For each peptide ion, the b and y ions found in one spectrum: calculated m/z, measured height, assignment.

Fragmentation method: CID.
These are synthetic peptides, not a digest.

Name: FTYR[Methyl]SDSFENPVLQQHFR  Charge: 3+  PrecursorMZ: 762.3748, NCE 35
230.127 1 y3++
249.123 2 b2
291.655 1 b4++
294.156 2 y4++
322.187 14 y2
335.171 1 b5++
358.185 1 y5++
392.685 3 b6++
412.187 2 b3
414.727 21 y6++
436.201 2 b7++
459.246 24 y3
464.262 5 y7++
509.735 2 b8++
512.788 78 y8++
569.809 34 y9++
574.256 11 b9++
582.303 5 b4
587.305 39 y4
631.278 33 b10++
634.331 7 y10++
669.336 11 b5
679.804 42 b11++
707.865 9 y11++
715.363 83 y5
729.338 44 b12++
751.381 39 y12++
784.362 17 b6
785.880 11 b13++
808.894 3 y13++
828.448 100 y6
849.910 12 b14++
852.410 4 y14++
871.394 15 b7
913.939 5 b15++
927.516 25 y7
937.469 9 y15++
982.469 35 b16++
1018.463 21 b8
1019.000 9 y16++
1024.569 63 y8
1056.003 21 b17++
1069.524 6 y17++
1138.612 12 y9
1147.505 42 b9
1261.548 65 b10
1457.670 8 b12
1570.754 5 b13
1698.812 1 b14

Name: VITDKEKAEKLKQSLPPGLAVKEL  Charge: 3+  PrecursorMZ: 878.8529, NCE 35
389.239 5 y3
413.755 1 y8++
429.234 2 b4
488.308 1 y4
628.366 4 b11++
672.429 2 y6
686.372 6 b6
690.417 3 y13++
692.414 13 b12++
729.451 4 y7
746.958 15 y14++
756.443 8 b13++
799.959 6 b14++
811.006 3 y15++
814.467 12 b7
826.503 6 y8
856.501 100 b15++
885.504 3 b8
905.028 8 b16++
911.046 4 y17++
923.556 55 y9
953.554 2 b17++
975.093 4 y18++
982.065 3 b18++
1014.547 4 b9
1036.640 5 y10
1038.607 12 b19++
1039.615 7 y19++
1074.125 19 b20++
1103.662 3 y20++
1123.672 46 y11
1142.642 2 b10
1161.176 1 y21++
1187.707 5 b22++
1211.699 12 y22++
1251.731 5 y12
1255.726 2 b11
1711.995 1 b15

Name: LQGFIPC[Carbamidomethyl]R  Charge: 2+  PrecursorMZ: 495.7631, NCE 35
242.150 32 b2
299.171 4 b3
432.202 54 y3
439.221 6 y7++
446.240 11 b4
545.286 19 y4
559.324 19 b5
692.355 7 y5
749.376 100 y6
816.407 1 b7

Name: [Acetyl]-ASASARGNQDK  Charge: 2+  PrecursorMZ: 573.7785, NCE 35
201.087 17 b2
262.140 9 y2
272.124 14 b3
293.651 4 b6++
359.156 8 b4
390.198 5 y3
394.704 6 y7++
430.193 12 b5
438.220 26 y8++
443.212 10 b9++
473.739 43 y9++
500.726 28 b10++
504.241 17 y4
517.255 66 y10++
561.263 100 y5
586.294 15 b6
643.316 25 b7
717.364 26 y6
757.359 8 b8
788.401 10 y7
875.433 26 y8
885.417 19 b9
946.470 2 y9
1000.444 60 b10
1033.502 6 y10

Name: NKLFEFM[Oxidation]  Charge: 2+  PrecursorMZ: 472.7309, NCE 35
166.053 28 y1
243.145 45 b2
313.122 61 y2
356.229 37 b3
390.208 13 b6++
415.709 9 y6++
442.164 56 y3
503.298 75 b4
589.233 45 y4
632.340 48 b5
702.317 100 y5
779.409 34 b6
830.412 1 y6

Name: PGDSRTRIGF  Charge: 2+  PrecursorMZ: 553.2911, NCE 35
223.108 1 y2
270.108 2 b3
336.192 1 y3
385.699 6 b7++
418.741 100 y7++
442.241 2 b8++
470.752 8 b9++
476.254 7 y8++
492.293 2 y4
504.765 3 y9++
513.242 3 b5
593.341 5 y5

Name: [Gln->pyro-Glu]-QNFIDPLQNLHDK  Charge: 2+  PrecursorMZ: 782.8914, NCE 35
262.140 3 y2
373.151 22 b3
377.696 1 y6++
399.199 7 y3
482.764 20 y8++
486.235 13 b4
512.283 3 y4
540.278 8 y9++
596.820 5 y10++
601.262 9 b5
626.326 14 y5
652.325 2 b11++
670.354 6 y11++
698.314 6 b6
709.839 1 b12++
754.384 11 y6
811.398 2 b7
867.468 4 y7
964.521 100 y8
1053.500 2 b9
1079.548 36 y9
1166.584 7 b10
1192.632 1 y10
1303.643 7 b11
1418.670 4 b12

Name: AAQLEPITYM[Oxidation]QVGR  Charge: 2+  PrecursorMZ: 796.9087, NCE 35
271.140 4 b3
384.224 4 b4
459.267 2 y4
513.267 32 b5
540.779 1 y9++
606.303 4 y5
723.404 6 b7
725.872 5 y12++
769.366 6 y6
824.451 3 b8
870.414 10 y7
983.498 1 y8
987.515 3 b9
1080.551 100 y9
1134.550 2 b10
1209.593 12 y10
1322.677 4 y11
1361.677 3 b12

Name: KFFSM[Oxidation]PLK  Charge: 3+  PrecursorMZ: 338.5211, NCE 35
130.602 1 y2++
147.113 4 y1
179.128 11 y3++
252.646 7 y4++
260.197 3 y2
276.171 1 b2
296.162 3 y5++
329.157 19 b5++
357.250 100 y3
369.696 3 y6++
423.239 8 b3
434.225 3 b7++
443.231 1 y7++
504.285 1 y4
510.271 5 b4
657.307 3 b5

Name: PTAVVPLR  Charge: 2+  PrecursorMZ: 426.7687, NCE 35
175.119 2 y1
199.108 29 b2
242.666 26 y4++
270.145 16 b3
327.719 4 y6++
369.213 31 b4
378.242 3 y7++
385.256 39 y3
468.282 14 b5
484.324 56 y4
583.393 40 y5
654.430 100 y6
755.477 25 y7

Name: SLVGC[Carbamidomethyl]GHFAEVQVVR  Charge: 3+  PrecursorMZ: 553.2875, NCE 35
201.123 8 b2
274.187 1 y2
300.192 5 b3
373.256 2 y3
465.219 2 b9++
501.314 5 y4
517.244 1 b5
529.740 3 b10++
571.309 3 y10++
579.274 3 b11++
600.383 1 y5
643.303 3 b12++
651.325 2 y11++
679.835 30 y12++
692.838 3 b13++
729.425 100 y6

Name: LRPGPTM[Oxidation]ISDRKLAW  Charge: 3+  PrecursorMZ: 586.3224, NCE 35
205.097 15 y1
270.192 15 b2
276.134 10 y2
337.211 20 y5++
385.205 10 b7++
441.747 10 b8++
485.263 10 b9++
494.782 10 y8++
568.300 10 y9++
622.367 5 b6
667.350 5 y11++
684.874 15 b12++
695.861 10 y12++
741.417 35 b13++
744.387 95 y13++
769.403 20 b7
776.935 100 b14++
788.441 10 y6
875.473 20 y7
988.557 10 y8
1084.546 10 b10